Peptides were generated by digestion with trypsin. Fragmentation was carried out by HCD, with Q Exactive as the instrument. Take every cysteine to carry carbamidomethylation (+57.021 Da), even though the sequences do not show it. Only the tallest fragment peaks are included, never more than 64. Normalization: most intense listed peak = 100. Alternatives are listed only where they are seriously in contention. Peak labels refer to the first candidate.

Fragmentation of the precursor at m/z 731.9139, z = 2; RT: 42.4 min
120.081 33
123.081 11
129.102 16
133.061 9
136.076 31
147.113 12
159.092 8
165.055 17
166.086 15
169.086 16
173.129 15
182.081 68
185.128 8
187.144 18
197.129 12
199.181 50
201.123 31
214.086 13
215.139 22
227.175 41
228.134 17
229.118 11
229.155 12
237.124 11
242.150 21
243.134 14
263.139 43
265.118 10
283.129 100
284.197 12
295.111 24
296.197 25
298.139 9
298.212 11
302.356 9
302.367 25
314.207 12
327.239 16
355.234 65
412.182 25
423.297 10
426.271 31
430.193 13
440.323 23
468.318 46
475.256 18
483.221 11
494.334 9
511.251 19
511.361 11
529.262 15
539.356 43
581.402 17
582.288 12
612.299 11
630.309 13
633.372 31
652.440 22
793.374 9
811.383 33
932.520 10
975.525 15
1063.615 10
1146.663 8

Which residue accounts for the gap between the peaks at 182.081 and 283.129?
Measured gap 101.048 versus residue mass 101.048: a match to threonine (T).

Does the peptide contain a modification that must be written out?
The answer is no.

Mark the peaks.
283.13 (y2), 182.08 (y1), 355.23 (b4), 199.18 (a2), 468.32 (b5), 227.18 (b2), 811.38 (y8), 136.08 (Imm-Y), 440.32 (a5), 652.44 (b7), 242.15 (internal-IAG), 581.40 (b6), 327.24 (a4), 529.26 (internal-PSSGTV), 430.19 (internal-PSSGT), 284.20 (internal-GLI), 298.21 (b3), 1063.62 (b12-H2O), 265.12 (y2-H2O), 793.37 (y8-H2O)

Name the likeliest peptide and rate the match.
IIAGLIAPSSGTVTY
Estimated probability: 99%